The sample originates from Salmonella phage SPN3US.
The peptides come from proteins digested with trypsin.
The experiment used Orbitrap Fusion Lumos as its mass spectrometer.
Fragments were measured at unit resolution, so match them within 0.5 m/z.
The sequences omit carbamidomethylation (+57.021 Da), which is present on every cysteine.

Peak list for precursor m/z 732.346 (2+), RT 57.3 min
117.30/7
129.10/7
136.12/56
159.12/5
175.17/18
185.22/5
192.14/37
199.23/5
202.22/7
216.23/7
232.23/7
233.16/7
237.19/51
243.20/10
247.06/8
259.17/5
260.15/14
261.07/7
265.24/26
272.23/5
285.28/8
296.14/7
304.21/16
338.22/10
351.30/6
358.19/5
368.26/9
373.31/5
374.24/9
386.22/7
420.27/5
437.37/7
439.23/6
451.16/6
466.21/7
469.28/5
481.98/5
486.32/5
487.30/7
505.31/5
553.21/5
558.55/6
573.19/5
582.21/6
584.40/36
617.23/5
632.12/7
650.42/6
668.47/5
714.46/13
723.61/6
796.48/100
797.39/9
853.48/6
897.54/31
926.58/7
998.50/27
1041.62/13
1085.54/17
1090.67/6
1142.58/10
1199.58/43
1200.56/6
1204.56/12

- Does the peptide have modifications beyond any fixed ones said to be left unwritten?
  No reportable modification.

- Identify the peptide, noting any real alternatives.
  YTGGSTTPDFVYR
Match confidence: 99%

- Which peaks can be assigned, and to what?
  796.48 (y6), 237.19 (a2), 1199.58 (y11), 584.40 (y4), 897.54 (y7), 998.50 (y8), 265.24 (b2), 175.17 (y1), 1085.54 (y9), 304.21 (b3-H2O), 1142.58 (y10), 338.22 (y2), 797.39 (y6 13C), 247.06 (b2-H2O), 437.37 (y3), 466.21 (b5), 1200.56 (y11 13C), 351.30 (a4), 650.42 (b7-H2O), 668.47 (b7), 420.27 (y3-NH3)